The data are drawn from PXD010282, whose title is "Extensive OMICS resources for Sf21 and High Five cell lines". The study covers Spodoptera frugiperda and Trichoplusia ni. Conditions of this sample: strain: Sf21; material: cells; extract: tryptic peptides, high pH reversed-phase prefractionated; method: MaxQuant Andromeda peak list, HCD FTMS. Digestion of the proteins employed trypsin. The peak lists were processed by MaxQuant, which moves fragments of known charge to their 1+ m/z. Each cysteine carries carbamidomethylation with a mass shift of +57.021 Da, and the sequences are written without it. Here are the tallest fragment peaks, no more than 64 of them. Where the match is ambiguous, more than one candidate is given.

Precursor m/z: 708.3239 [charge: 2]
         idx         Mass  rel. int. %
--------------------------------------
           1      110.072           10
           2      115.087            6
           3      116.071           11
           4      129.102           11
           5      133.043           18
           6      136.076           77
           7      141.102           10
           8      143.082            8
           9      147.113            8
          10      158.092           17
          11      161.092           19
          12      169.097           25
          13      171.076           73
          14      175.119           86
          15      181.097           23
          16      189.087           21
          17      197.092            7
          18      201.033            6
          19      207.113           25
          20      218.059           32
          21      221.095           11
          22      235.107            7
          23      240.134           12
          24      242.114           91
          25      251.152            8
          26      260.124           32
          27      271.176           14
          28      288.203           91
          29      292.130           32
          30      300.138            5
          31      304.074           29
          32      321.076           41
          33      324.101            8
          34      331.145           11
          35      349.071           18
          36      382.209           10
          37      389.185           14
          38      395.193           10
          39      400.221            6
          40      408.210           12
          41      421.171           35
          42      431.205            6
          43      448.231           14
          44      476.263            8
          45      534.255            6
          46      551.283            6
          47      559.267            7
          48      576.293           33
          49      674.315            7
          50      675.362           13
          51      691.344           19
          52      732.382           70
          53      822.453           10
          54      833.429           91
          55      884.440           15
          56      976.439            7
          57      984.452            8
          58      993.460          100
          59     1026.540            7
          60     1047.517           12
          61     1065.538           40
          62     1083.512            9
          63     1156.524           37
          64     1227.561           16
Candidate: TSAYCTGVQCIR
Confidence: almost certain, 99%
Close rivals: n/a
Modified residues: only the fixed ones
Monoisotopic mass: 1414.6333 Da
Matched intensity: 64%
Cleavages seen: 10 of 11
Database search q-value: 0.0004
Residues the ladder does not order: T1-S2
Peak annotations:
133.043	Imm-C(cam)
136.076	Imm-Y
158.092	y1-NH3
161.092	a2
171.076	b2-H2O
175.119	y1
189.087	b2
207.113	internal-AY-CO
235.107	internal-AY
242.114	b3-H2O
260.124	b3
271.176	y2-NH3
288.203	y2
324.101	internal-YC
408.210	y7-H2O^2+
431.205	y3-NH3
448.231	y3
559.267	y4-NH3
576.293	y4
675.362	y5
732.382	y6
833.429	y7
976.439	y8-NH3
993.460	y8
1156.524	y9
1227.561	y10